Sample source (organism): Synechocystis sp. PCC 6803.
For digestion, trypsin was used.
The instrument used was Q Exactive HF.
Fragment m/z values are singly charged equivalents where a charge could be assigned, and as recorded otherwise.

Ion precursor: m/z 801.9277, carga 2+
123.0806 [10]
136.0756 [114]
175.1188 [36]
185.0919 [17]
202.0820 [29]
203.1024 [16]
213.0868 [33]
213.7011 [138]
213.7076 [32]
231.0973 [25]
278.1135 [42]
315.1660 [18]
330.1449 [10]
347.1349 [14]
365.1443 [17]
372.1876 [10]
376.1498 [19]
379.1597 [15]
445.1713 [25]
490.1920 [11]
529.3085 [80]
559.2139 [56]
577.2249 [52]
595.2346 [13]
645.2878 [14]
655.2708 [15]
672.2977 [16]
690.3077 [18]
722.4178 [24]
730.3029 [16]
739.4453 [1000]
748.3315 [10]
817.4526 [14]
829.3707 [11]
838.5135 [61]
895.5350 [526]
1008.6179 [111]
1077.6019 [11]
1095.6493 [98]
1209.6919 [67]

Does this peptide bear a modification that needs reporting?
No, none to report.

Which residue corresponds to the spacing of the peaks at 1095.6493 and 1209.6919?
The spacing comes out at 114.0426. That corresponds to asparagine (N), residue mass 114.0429.

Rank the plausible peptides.
ETYNSLGVPIGPTVR 99%

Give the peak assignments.
175.1188 y1, 529.3085 y5, 739.4453 y7, 838.5135 y8, 895.5350 y9, 1008.6179 y10, 1095.6493 y11, 1209.6919 y12, 231.0973 b2, 595.2346 b5, 722.4178 y7-NH3, 213.0868 b2-H2O, 376.1498 b3-H2O, 490.1920 b4-H2O, 577.2249 b5-H2O, 690.3077 b6-H2O, 203.1024 a2, 202.0820 int NS, 278.1135 int YN, 315.1660 int NSL, 347.1349 int YNS-H2O, 365.1443 int YNS, 372.1876 int NSLG, 379.1597 int TYN, 136.0756 imm(Y)

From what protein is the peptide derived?
Allophycocyanin subunit beta-18 (apcF, P74551), residues 115 to 129.